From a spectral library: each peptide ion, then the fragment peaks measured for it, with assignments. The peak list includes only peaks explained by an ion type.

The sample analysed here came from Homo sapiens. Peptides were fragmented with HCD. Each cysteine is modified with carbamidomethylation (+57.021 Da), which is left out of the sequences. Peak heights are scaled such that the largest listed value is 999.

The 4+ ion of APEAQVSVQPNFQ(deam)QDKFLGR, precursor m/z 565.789
212.103 109 int PN
227.102 45 int PE
228.134 56 int QV
232.140 52 y2
298.139 81 b3
345.225 61 y3
359.170 49 int PNF
426.200 94 int PEAQ
450.898 130 y11+++
492.293 115 y4
497.234 152 b5
525.265 43 int PEAQV
570.297 123 y9++
596.301 143 b6
618.806 53 y10-NH3++
620.388 92 y5
627.317 160 y10++
665.326 233 b7-H2O
666.836 47 y11-H2O++
667.329 93 y11-NH3++
675.843 999 y11++
683.337 147 b7
730.870 89 y12-H2O++
731.363 247 y12-NH3++
735.412 46 y6
764.394 103 b8-H2O
782.395 58 b8
789.414 37 y13++
863.472 109 y7
992.522 78 y8
1139.578 115 y9
1253.621 44 y10
Certainty: fairly high, 95%

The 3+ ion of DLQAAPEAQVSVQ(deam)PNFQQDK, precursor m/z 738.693
187.107 50 int VS
200.103 56 int QA
201.123 191 a2
227.102 48 int PE
229.117 142 b2
242.149 40 int LQ
298.139 122 int APE
357.178 230 b3
390.196 129 y3
426.198 227 int PEAQ
428.214 170 b4
438.715 200 y7++
499.249 275 b5
525.267 197 int PEAQV
596.295 47 b6
612.302 46 int PEAQVS
665.324 50 y5
725.340 38 b7
779.373 106 y6
796.376 50 b8
858.414 199 y15++
876.420 999 y7
924.443 136 b9
987.454 148 y8-H2O
1005.462 301 y8
1104.525 116 y9
1191.570 418 y10
1290.629 146 y11
1489.733 45 y13
Certainty: high, 99%

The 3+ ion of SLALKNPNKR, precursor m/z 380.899
157.134 130 int LA-CO
173.129 999 a2
175.120 75 y1
185.129 46 int LA
201.124 190 b2
242.187 40 int LK
243.146 20 int KN
257.659 45 y4++
272.162 34 b3
303.215 20 y2
313.225 18 int ALK
314.196 27 b6++
314.681 24 y5++
340.199 17 int KNP
351.890 31 y9+++
356.231 18 int LKN
370.216 57 y6-NH3++
378.729 275 y6++
417.258 24 y3
426.758 19 y7-NH3++
427.267 89 int ALKN
435.271 202 y7++
462.277 68 y8-NH3++
470.790 760 y8++
497.286 24 y4-NH3
514.312 407 y4
527.332 40 y9++
611.329 62 y5-NH3
628.355 433 y5
739.424 32 y6-NH3
756.450 173 y6
Certainty: high, 99%

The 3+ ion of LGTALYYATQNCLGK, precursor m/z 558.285
129.102 141 y1-H2O
136.076 999 imm. Y
143.118 146 a2
147.112 84 y1
204.134 165 y2
212.103 118 int TQ-H2O
230.112 95 int TQ
343.198 108 b4
477.249 125 y4
591.287 202 y5
601.334 130 b6-H2O
619.345 88 b6
702.322 136 y6-NH3
719.352 150 y6
820.398 268 y7
873.422 119 y8-H2O
891.431 166 y8
1036.486 115 y9-H2O
Certainty: high, 99%